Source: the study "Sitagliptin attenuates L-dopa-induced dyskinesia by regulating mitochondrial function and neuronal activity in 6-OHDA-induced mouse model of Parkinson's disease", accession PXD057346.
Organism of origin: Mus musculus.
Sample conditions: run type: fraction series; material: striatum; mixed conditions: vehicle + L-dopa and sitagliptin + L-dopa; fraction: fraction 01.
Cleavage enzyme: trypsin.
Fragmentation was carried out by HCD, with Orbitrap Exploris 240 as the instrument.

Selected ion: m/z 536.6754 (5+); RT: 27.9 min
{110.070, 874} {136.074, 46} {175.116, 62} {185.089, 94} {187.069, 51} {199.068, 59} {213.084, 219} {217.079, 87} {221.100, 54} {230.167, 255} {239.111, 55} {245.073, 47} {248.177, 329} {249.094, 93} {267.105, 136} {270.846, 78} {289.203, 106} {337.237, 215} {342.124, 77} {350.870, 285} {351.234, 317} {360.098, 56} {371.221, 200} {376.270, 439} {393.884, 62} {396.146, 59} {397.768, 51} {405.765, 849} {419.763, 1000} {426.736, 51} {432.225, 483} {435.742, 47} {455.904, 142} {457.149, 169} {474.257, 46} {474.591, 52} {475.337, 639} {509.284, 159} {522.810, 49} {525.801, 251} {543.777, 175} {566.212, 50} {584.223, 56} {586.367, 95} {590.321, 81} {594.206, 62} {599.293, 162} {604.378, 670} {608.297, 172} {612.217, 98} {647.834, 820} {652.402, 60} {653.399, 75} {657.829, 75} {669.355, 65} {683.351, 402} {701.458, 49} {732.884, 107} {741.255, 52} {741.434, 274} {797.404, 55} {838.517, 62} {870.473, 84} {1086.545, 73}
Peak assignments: {"376.27": "y1", "475.34": "y2", "604.38": "y3", "741.43": "y4", "371.22": "y4 2+", "870.47": "y5", "435.74": "y5 2+", "1086.55": "y7", "543.78": "y7 2+", "608.30": "y8 2+", "657.83": "y9 2+", "701.46": "b2", "351.23": "b2 2+", "838.52": "b3", "419.76": "b3 2+", "525.80": "b5 2+", "350.87": "b5 3+", "590.32": "b6 2+", "393.88": "b6 3+", "647.83": "b7 2+", "432.23": "b7 3+", "683.35": "b8 2+", "455.90": "b8 3+", "732.88": "b9 2+", "797.40": "b10 2+", "586.37": "y3-H2O", "426.74": "y5-H2O 2+", "599.29": "y8-H2O 2+", "185.09": "PD-CO internal", "187.07": "DA internal", "199.07": "ES-H2O internal", "213.08": "PD internal", "217.08": "ES internal", "239.11": "EH-CO internal", "245.07": "DE internal", "249.09": "EH-H2O internal", "267.11": "EH internal", "342.12": "PDE internal", "360.10": "DED internal", "396.15": "EEH internal", "457.15": "PDED internal", "110.07": "imm. H", "230.17": "intact tag"}
Peptide: (+229.16)-NK(+229.16)HPDEDAVESEEHEVK(+229.16)
ID confidence: 0.99
Close rivals: none close
PTMs: a TMT 6/10/11-plex tag on the N-terminus, a TMT 6/10/11-plex tag on K2 and a TMT 6/10/11-plex tag on K17
Theoretical neutral mass: 2678.3756 Da
Share of listed intensity explained: 79%
Bond coverage: 13 of 16
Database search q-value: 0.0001
Organism: Mus musculus
Residues the ladder does not order: N1-K2, P4-D5, S11-E12